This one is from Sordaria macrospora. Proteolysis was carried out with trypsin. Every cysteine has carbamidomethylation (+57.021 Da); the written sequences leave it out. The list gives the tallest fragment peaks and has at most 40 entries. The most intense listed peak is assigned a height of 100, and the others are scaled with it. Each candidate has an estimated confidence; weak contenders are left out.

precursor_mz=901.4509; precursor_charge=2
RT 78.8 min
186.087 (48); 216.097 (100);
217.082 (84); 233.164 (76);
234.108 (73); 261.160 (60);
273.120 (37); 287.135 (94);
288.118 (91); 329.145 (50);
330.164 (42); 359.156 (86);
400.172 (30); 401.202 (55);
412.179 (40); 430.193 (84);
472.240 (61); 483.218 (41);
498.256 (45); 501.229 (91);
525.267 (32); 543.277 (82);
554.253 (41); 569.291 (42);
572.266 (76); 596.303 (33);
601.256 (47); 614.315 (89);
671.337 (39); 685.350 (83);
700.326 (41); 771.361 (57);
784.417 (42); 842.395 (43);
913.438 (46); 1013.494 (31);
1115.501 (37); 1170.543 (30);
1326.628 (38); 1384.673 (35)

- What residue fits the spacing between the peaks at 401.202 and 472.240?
  They sit 71.038 apart, and that matches alanine (A) (residue mass 71.037).

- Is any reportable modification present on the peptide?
  None.

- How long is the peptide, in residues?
  Number of residues: 19.

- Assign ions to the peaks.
  234.108 y2 +NT
330.164 b3 +ITD
401.202 b4 +A
472.240 b5 +A
543.277 b6 +A
614.315 b7 +A
685.350 b8 +A
784.417 b9 +V
1013.494 b11 +ND
1384.673 b15
216.097 y2-H2O
217.082 y2-NH3
287.135 y3-H2O
288.118 y3-NH3
525.267 b6-H2O
596.303 b7-H2O
186.087 internal NA
273.120 internal SNA
329.145 internal VND
359.156 internal TDAA

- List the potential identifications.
  ITDAAAAAVNDVSNALANT
Confidence: 99%

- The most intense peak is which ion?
  At m/z 216.097 the ion is y2-H2O, which denotes the last 2 residues (NT), charge 1+ after loss of water.

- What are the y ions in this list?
  y2.

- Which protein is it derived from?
  RRM domain-containing protein (SMACR_04785, A0A8S9A4D6), residues 8 to 26.